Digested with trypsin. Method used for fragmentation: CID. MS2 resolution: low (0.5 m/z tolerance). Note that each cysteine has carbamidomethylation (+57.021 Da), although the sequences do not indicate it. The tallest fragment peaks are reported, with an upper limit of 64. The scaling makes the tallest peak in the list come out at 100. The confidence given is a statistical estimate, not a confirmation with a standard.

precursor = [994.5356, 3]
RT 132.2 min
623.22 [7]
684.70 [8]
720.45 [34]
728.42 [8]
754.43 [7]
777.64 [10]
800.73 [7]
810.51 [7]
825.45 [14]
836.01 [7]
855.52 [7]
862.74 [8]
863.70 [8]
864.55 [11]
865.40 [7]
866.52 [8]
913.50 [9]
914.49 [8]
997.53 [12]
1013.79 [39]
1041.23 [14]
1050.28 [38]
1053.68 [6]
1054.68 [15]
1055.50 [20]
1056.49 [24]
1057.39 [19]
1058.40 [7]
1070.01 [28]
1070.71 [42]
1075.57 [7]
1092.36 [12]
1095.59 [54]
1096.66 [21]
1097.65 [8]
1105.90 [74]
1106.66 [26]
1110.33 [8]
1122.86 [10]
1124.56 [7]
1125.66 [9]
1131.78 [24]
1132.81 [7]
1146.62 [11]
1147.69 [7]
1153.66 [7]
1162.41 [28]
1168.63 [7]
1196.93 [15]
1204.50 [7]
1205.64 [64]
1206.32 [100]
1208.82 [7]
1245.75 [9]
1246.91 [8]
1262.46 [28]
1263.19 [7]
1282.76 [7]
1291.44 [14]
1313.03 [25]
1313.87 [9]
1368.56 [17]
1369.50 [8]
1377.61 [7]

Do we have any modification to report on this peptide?
Negative.

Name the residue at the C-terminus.
K, lysine.

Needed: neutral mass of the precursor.
It is 2980.585 Da, since (m/z − 1.00728) × 3 gives that value.

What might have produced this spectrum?
DLETISLALTAAETGHIVFGTLHTNSAAK 0.90

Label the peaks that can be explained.
728.42 y7 | 1146.62 y11 | 1245.75 y12 +V | 1013.79 y20++ | 1070.01 y21++ +L | 1105.90 y22++ +A | 1162.41 y23++ +L | 1205.64 y24++ +S | 1262.46 y25++ +I | 1313.03 y26++ +T | 754.43 b7-H2O | 825.45 b8-H2O | 1147.69 y11 iso1

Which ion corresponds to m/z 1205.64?
What appears at m/z 1205.64 is y24++, namely the last 24 residues (SLALTAAETGHIVFGTLHTNSAAK), charge 2+.

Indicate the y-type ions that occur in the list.
y7, y11, y12, y20, y21, y22, y23, y24, y25 and y26.